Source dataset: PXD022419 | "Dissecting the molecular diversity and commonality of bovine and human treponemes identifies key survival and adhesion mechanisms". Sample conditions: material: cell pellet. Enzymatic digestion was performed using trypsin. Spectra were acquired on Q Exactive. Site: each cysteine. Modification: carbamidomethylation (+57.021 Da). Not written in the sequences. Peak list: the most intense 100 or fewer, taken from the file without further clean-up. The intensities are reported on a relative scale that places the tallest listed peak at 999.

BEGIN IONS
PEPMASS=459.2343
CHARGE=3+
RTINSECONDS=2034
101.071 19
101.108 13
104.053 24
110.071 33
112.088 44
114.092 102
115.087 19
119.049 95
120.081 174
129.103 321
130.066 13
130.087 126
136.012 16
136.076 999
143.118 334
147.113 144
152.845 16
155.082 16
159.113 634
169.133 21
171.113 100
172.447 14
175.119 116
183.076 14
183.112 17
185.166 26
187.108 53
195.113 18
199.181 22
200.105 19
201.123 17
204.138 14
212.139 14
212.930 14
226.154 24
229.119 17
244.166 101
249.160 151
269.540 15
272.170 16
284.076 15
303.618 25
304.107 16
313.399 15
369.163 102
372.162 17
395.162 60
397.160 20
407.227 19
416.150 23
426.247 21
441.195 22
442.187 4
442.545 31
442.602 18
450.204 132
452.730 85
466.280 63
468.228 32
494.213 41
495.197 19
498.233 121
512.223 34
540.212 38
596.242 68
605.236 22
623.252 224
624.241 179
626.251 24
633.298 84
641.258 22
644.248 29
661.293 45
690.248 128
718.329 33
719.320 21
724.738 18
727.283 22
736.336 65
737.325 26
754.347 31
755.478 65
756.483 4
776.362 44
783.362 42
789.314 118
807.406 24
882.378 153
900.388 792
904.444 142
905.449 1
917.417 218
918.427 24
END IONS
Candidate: SVGLDPERDYPK, 0.99
Mods: none
Calculated monoisotopic mass: 1374.6779 Da
Mass error: +2.3 ppm
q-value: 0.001
Protein: ABC transporter, solute-binding protein (FUT82_04000, A0A0B7GWG8)
Location: 159-170
Order taken from the database: S1-V2, G3-D5, E7-D9
Annotated peaks: 101.108 imm. K; 112.088 imm. R-NH3; 129.103 y1-H2O; 130.087 y1-NH3; 136.076 imm. Y; 147.113 y1; 159.113 a2; 187.108 b2; 226.154 y2-H2O; 244.166 y2; 407.227 y3; 452.730 y7(2+); 498.233 internal DPER; 661.293 internal PERDY; 807.406 y6